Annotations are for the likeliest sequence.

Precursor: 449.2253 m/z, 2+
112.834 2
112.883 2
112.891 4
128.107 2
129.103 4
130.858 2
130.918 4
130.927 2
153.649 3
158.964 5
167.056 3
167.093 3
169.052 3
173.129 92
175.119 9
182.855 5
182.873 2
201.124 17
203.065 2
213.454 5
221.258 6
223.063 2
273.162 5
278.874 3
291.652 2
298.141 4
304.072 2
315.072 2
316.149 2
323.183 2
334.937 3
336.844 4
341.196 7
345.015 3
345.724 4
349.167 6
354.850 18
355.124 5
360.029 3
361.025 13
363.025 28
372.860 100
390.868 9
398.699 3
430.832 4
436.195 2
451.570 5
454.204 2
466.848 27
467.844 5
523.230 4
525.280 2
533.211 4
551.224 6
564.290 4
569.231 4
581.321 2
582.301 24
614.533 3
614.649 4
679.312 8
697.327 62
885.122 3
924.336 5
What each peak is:
- y(1)-H2O, 129.103
- a(2), 173.129
- b(2), 201.124
- y(5)++, 291.652
- b(3)-H2O, 298.141
- b(3), 316.149
- y(2)-H2O, 323.183
- y(2), 341.196
- y(6)++, 349.167
- y(7)++, 398.699
- internal GPSH(+57.02), 436.195
- y(4), 525.280
- y(5)-H2O, 564.290
- y(5), 582.301
- y(6)-H2O, 679.312
- y(6), 697.327
Sequence: TVDGPSH(+57.02)K, moderate, 75%
Precursor neutral mass: 896.436 Da

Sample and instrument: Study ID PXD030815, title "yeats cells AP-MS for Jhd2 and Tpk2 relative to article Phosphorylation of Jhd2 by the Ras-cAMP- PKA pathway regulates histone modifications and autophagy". Sample: Saccharomyces cerevisiae. Experimental condition: material: affinity-purified protein complexes from cell lysate; medium: YPD rich medium; time: grown to OD600 1.0; extract: anti-FLAG or IgG bead affinity purification, on-bead trypsin digest. The proteins were cleaved with trypsin. The peptide ions were fragmented by HCD; the mass spectrometer was Q Exactive HF.